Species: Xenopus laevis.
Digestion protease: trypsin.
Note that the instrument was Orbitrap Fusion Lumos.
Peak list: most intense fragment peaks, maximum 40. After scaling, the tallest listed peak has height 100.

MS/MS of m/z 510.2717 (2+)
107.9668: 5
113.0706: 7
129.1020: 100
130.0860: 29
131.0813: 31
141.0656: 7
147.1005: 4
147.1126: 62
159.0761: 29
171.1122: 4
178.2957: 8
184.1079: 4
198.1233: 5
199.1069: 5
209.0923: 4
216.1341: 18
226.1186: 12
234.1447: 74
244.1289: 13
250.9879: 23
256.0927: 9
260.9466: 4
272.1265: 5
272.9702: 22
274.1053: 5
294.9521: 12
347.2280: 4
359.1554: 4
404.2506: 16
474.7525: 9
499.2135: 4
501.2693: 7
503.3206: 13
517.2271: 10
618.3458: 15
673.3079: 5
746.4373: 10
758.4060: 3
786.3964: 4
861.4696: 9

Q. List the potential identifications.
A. ASDKDVGLSK (very strong, 99%)

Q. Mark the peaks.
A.
147.11: y1
234.14: y2
347.23: y3
404.25: y4
503.32: y5
618.35: y6
746.44: y7
861.47: y8
474.75: y9(2+)
159.08: b2
274.11: b3
517.23: b5
673.31: b7
786.40: b8
129.10: y1-18
130.09: y1-17
216.13: y2-18
141.07: b2-18
256.09: b3-18
499.21: b5-18
131.08: a2
758.41: a8
501.27: precursor-18(2+)
171.11: int. GL
244.13: int. DK
359.16: int. DKD